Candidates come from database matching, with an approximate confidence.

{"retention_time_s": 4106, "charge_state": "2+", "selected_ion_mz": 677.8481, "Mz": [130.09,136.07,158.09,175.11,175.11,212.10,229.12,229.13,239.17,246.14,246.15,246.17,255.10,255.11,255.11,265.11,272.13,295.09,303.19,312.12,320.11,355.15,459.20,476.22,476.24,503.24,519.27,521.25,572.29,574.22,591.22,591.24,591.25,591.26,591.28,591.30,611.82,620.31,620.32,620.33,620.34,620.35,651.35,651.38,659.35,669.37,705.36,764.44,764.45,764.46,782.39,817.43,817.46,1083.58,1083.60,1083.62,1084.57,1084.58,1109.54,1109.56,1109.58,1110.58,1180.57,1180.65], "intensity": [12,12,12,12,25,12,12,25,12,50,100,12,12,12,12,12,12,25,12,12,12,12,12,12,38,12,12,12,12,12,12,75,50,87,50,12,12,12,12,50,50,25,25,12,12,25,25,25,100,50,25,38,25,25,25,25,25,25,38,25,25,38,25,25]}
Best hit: DRGFDLIYEAR
Estimated confidence: high, 99%
Chemical formula: C60H91N17O19 | Intensity explained: 28% | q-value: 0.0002 | From protein: Oxygen-evolving enhancer protein 3, chloroplastic (PSBQ, P12852) | Residues: 65-75 | Organism: Chlamydomonas reinhardtii | Order taken from the database: G3-F4, Y8-E9
Annotated peaks: 229.13 y2-NH3, 246.15 y2, 255.11 b2-NH3, 272.13 b2, 459.20 b4-NH3, 476.22 b4, 521.25 y4-NH3, 574.22 b5-NH3, 591.25 b5, 611.82 y10-NH3++, 620.33 y10++, 651.35 y5, 764.44 y6, 817.43 b7, 1109.54 b9, 1180.57 b10

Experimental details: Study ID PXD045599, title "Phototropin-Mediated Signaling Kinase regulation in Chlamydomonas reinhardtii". This sample is of Chlamydomonas reinhardtii origin. Digestion was done with trypsin. Recorded on TripleTOF 5600.